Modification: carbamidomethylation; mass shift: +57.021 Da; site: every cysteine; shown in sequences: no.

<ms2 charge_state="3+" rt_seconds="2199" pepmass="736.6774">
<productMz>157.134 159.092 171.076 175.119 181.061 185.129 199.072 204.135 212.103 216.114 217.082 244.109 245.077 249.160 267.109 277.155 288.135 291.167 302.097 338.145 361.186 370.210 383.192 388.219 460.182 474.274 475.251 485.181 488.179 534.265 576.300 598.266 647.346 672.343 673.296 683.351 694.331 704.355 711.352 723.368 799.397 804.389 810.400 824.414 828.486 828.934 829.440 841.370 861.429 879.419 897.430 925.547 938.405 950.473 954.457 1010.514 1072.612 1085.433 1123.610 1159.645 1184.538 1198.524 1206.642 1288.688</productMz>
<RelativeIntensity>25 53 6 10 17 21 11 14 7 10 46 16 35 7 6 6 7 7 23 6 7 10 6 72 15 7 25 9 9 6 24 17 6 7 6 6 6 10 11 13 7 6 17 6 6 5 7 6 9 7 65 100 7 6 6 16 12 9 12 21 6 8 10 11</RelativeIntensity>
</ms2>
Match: DEGWLAEHM[+15.9949]LISSFTSPSGK
Confidence: 0.99
Error: -4.6 ppm
Matched intensity: 62%
Cleavages seen: 16 of 19
Taxon: Trichuris suis
Neutral mass: 2207.010 Da
Residues the ladder does not order: D1-E2, A6-E7, G19-K20
Annotation: 157.134 (internal LA-CO), 159.092 (imm W), 185.129 (internal LA), 204.135 (y2), 216.114 (internal GW-CO), 217.082 (a2), 244.109 (internal GW), 245.077 (b2), 267.109 (internal EH), 291.167 (y3), 302.097 (b3), 338.145 (internal AEH), 370.210 (y4-H2O), 388.219 (y4), 460.182 (a4), 475.251 (y5), 485.181 (internal AEHM[+15.9949]), 488.179 (b4), 576.300 (y6), 704.355 (y13 2+), 723.368 (y7), 804.389 (y15 2+), 810.400 (y8), 879.419 (y9-H2O), 897.430 (y9), 938.405 (b8), 1010.514 (y10), 1085.433 (b9), 1123.610 (y11), 1198.524 (b10), 1206.642 (y12-CH4SO)

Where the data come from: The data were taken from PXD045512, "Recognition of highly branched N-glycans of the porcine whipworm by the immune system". Biological source: Trichuris suis. Protein cleavage by trypsin. Instrument | Q Exactive.